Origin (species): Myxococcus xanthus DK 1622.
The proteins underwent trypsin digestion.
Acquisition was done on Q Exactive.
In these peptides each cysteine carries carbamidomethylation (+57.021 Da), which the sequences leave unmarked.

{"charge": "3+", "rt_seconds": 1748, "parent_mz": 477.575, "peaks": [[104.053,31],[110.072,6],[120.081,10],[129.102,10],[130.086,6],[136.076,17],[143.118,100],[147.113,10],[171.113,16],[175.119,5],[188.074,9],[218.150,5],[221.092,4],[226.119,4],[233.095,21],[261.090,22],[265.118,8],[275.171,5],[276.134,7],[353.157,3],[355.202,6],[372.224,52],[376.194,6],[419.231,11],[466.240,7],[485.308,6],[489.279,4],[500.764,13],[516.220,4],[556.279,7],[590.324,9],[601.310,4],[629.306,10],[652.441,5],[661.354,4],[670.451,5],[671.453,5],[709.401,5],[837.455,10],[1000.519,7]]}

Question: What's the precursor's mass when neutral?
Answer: Evaluating 3 × (m/z − 1.00728) gives 1429.703 Da.

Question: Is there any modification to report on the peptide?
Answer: No.

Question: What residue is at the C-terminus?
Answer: Lysine, symbol K.

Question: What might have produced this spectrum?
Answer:
- GIMEYGASHIPGAK, 99%

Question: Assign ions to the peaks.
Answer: 143.118 [a2], 372.224 [y4], 104.053 [imm(M)], 261.090 [internal ME], 233.095 [internal ME-CO], 136.076 [imm(Y)], 171.113 [b2], 500.764 [y10^2+], 419.231 [y9^2+], 147.113 [y1], 837.455 [y9], 129.102 [y1-H2O], 1000.519 [y10], 556.279 [y11-H2O^2+], 485.308 [y5], 110.072 [imm(H)], 130.086 [y1-NH3], 355.202 [y7^2+], 275.171 [y3], 709.401 [y7], 218.150 [y2], 226.119 [internal PGA], 221.092 [internal YG], 353.157 [internal GASH]